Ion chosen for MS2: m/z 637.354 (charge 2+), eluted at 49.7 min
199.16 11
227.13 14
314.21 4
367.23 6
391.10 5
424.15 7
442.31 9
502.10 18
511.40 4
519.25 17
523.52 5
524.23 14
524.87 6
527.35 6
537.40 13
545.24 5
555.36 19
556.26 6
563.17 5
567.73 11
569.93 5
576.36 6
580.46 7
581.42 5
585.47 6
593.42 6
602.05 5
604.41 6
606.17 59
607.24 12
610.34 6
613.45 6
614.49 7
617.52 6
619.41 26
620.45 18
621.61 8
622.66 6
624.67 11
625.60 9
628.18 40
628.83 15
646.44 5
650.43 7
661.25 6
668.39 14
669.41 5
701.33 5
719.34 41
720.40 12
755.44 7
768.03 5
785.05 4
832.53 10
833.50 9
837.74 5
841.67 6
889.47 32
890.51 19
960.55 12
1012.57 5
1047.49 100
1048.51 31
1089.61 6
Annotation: 391.10 -> y3 | 519.25 -> y4 | 606.17 -> y5 | 719.34 -> y6 | 832.53 -> y7 | 889.47 -> y8 | 960.55 -> y9 | 1047.49 -> y10 | 524.23 -> y10(2+) | 227.13 -> b2 | 314.21 -> b3 | 442.31 -> b5 | 555.36 -> b6 | 668.39 -> b7 | 755.44 -> b8 | 1012.57 -> b10 | 701.33 -> y6-H2O | 367.23 -> b4-H2O | 424.15 -> b5-H2O | 537.40 -> b6-H2O | 650.43 -> b7-H2O | 199.16 -> a2 | 527.35 -> a6 | 628.18 -> precursor-H2O(2+) | 556.26 -> b6 iso1 | 607.24 -> y5 iso1 | 669.41 -> b7 iso1 | 720.40 -> y6 iso1 | 890.51 -> y8 iso1 | 1048.51 -> y10 iso1
Best match: LISAGILSQEDK (high)
Modifications: none
Calculated mass: 1272.6925 Da
Explained intensity: 67%
Bond coverage: 9 of 11
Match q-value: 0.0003

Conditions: This one is from Clostridioides difficile 050-P50-2011. Cells lysed by sonication in urea/thiourea/CHAPS buffer, acetone precipitation, SDS-PAGE with lanes cut into 10 slices, in-gel trypsin digestion; nanoLC (self-packed C18, 80 min acetic acid/acetonitrile gradient) on an Orbitrap Elite. Sample conditions: material: cells (cytoplasmic proteome); genotype: wild type; treatment: low iron; dose: 0.2 µM iron; time: exponential growth phase; medium: Clostridium difficile minimal medium (CDMM). Enzymatic digestion was performed using trypsin. The measurements used LTQ Orbitrap Elite as the mass spectrometer and CID for fragmentation. The fragment scans are low resolution (about ±0.5 m/z).